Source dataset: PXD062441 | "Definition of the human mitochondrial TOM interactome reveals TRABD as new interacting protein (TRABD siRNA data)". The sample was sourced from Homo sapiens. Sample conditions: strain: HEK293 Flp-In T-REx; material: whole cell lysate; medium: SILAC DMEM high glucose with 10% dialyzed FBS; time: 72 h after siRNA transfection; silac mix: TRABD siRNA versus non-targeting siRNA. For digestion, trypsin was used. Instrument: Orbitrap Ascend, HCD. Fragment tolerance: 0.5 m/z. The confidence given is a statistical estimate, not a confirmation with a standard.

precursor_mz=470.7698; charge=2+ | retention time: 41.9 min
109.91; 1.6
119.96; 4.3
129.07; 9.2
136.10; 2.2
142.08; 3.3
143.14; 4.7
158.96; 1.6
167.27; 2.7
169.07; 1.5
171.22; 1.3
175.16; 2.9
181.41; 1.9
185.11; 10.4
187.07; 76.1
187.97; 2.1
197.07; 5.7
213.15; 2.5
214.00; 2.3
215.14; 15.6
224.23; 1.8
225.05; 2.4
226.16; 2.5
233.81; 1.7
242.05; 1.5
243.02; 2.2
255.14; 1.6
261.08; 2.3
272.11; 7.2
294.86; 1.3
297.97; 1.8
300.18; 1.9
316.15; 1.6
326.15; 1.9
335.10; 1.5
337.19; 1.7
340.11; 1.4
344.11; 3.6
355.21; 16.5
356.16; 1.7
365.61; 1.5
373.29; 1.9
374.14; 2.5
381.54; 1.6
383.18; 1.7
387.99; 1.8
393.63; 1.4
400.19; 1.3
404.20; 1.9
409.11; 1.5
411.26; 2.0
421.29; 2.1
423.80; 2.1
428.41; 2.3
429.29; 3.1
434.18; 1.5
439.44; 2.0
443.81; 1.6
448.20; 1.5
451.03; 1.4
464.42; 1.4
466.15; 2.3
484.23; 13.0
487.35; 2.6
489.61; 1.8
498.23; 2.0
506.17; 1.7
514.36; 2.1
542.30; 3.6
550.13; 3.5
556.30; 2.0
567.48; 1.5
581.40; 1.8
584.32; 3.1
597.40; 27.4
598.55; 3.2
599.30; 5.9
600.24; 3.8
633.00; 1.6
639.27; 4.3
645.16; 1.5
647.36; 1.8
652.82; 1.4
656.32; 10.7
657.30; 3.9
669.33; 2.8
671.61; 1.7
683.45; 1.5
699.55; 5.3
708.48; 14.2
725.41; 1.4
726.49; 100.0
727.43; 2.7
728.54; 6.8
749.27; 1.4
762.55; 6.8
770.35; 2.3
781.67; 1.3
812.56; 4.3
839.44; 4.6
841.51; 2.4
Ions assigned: y1 185.11; a2 187.07; b2-H2O 197.07; b2 215.14; b3 344.11; y3 355.21; y3 M+1 356.16; a4 429.29; y4-H2O 466.15; y4 484.23; y5 597.40; y5 M+1 598.55; y6 726.49; y6 M+1 727.43; y7 839.44
Leading candidate: TIEIEGLR[Label:13C(6)15N(4)] [confident]
Modified residues: a heavy SILAC label on R8
Chemical formula: C34[13C]6H71N7[15N]4O14
Theoretical neutral mass: 939.5265 Da
Cleavages seen: 6 of 7
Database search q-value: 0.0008
Protein match: Alpha-internexin (INA, Q16352)
Location: 323-330
Species: Homo sapiens
Neutral mass: 939.525 Da
Residues whose order the peaks leave open: G6-L7